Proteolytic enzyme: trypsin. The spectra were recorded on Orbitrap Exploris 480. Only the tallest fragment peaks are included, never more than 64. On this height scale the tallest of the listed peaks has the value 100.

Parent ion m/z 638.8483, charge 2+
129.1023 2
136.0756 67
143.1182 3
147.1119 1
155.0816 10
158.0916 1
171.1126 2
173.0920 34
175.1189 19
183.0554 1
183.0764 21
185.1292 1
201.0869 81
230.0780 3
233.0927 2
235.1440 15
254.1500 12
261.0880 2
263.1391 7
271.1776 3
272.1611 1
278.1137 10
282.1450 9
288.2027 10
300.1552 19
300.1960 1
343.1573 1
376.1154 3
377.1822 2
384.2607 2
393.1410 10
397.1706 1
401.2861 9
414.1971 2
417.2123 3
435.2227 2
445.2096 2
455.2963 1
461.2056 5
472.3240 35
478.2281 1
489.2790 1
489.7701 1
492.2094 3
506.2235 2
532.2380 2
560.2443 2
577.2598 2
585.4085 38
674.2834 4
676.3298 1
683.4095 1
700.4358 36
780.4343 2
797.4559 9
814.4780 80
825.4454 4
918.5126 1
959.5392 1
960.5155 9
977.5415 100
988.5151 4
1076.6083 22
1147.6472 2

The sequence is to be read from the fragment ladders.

The precursor ion at m/z 638.8483 carries charge 2+, so its neutral mass is 1275.682 Da.

y ladder, read from the C-terminal end, beginning with water plus a proton (19.018):
y1 175.1189: +156.1011 = R
y2 288.2027: +113.0838 = L/I
y3 401.2861: +113.0834 = L/I
y4 472.3240: +71.0379 = A
y5 585.4085: +113.0845 = L/I
y6 700.4358: +115.0273 = D
y7 814.4780: +114.0422 = N
y8 977.5415: +163.0635 = Y
y9 1076.6083: +99.0668 = V
y10 1147.6472: +71.0389 = A
Gap between the last y ion and the whole peptide (MH+): 129.04 = E

b series, read from the N-terminus, beginning at a proton (1.007):
b2 201.0869: +200.0796 = a gap that could be A + E
b3 300.1552: +99.0683 = V
b5 577.2598: +277.1046 = a gap that could be N + Y

Assigned peptide EAVYNDIALLR, theoretical mass 1275.682 Da. The mass differences alone cannot distinguish L from I.

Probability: 99%
Assignments:
  175.1189 y1
  288.2027 y2
  401.2861 y3
  472.3240 y4
  585.4085 y5
  700.4358 y6
  814.4780 y7
  977.5415 y8
  489.2790 y8(2+)
  1076.6083 y9
  1147.6472 y10
  201.0869 b2
  300.1552 b3
  577.2598 b5
  158.0916 y1-17
  271.1776 y2-17
  384.2607 y3-17
  455.2963 y4-17
  683.4095 y6-17
  797.4559 y7-17
  959.5392 y8-18
  960.5155 y8-17
  183.0764 b2-18
  282.1450 b3-18
  445.2096 b4-18
  674.2834 b6-18
  173.0920 a2
  272.1611 a3
  143.1182 internal AV-28
  171.1126 internal AV
  185.1292 internal IA
  230.0780 internal ND
  235.1440 internal VY-28
  263.1391 internal VY
  278.1137 internal YN
  377.1822 internal VYN
  393.1410 internal YND
  414.1971 internal NDIA
  492.2094 internal VYND
  506.2235 internal YNDI
  136.0756 immonium Y